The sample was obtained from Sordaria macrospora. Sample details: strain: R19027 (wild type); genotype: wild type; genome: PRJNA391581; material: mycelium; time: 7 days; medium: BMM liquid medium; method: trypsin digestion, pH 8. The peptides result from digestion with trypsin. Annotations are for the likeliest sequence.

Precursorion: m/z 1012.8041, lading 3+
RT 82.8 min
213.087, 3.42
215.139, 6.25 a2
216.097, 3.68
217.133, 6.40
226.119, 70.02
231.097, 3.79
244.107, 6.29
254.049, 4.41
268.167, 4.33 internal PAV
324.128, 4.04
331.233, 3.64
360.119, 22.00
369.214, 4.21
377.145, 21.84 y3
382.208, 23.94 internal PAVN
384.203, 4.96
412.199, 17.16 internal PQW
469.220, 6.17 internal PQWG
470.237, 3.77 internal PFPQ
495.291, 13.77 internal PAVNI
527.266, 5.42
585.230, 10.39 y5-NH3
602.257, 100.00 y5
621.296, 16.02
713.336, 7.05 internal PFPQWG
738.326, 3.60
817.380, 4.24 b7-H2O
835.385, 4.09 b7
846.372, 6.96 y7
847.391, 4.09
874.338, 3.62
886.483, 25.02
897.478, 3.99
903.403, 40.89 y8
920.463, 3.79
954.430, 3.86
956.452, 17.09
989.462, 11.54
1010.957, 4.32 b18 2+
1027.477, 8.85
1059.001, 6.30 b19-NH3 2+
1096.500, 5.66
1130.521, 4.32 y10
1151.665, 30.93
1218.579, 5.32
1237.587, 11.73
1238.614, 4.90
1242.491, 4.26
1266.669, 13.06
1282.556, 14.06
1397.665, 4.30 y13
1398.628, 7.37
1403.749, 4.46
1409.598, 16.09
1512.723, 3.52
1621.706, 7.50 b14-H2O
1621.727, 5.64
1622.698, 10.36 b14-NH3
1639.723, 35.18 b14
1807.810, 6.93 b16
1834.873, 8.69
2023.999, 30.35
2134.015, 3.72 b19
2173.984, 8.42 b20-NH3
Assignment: ELDPDHKPDFTNTEPAVNIGPFPQWGD, very likely
Modifications: none | Formula: C137H194N34O45 | Calculated monoisotopic mass: 3035.3937 Da | Precursor error: -1.1 ppm | Intensity explained: 47% | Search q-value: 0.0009 | Protein match: GTP cyclohydrolase II (SMACR_07018, A0A8S8ZCW7) | Measured neutral mass: 3035.390 Da | Order not fixed by the main ion series: E1-K7, P8-E14, P15-A16, P21-F22, P23-Q24, W25-D27